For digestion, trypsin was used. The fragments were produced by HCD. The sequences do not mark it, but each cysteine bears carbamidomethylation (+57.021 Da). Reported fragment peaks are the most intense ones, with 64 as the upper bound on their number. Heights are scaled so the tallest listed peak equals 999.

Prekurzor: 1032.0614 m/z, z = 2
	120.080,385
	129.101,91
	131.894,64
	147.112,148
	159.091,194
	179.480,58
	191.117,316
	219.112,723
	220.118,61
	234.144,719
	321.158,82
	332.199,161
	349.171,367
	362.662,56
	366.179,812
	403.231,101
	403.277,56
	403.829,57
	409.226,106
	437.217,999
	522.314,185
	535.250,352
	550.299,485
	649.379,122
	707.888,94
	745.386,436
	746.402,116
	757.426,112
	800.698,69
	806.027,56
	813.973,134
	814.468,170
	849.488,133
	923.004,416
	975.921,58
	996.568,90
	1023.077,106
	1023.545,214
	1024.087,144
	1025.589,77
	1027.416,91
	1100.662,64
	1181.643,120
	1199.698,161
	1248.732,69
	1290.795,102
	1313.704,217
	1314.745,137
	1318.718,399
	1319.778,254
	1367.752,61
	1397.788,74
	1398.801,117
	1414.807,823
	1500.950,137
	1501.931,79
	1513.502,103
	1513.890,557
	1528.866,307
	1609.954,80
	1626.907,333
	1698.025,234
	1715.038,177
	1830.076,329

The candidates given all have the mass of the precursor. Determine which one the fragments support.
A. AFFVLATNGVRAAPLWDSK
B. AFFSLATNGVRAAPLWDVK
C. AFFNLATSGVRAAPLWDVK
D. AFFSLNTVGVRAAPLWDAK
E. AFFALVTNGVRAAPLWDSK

Choice E, AFFALVTNGVRAAPLWDSK. Matched b and y fragment ions: 13 for A, 5 for B, 5 for C, 4 for D and 15 for E.

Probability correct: 0.99
Fragment assignments: 120.080 F immonium, 129.101 y1-H2O, 147.112 y1, 159.091 W immonium, 191.117 a2, 219.112 b2, 234.144 y2, 332.199 internal FAL, 349.171 y3, 366.179 b3, 437.217 b4, 535.250 y4, 550.299 b5, 649.379 b6, 745.386 y6, 923.004 y17 2+, 1023.545 p-NH3 2+, 1181.643 y11-H2O, 1313.704 y12, 1318.718 b13, 1397.788 b14-H2O, 1398.801 b14-H2O iso1, 1528.866 b15, 1626.907 y15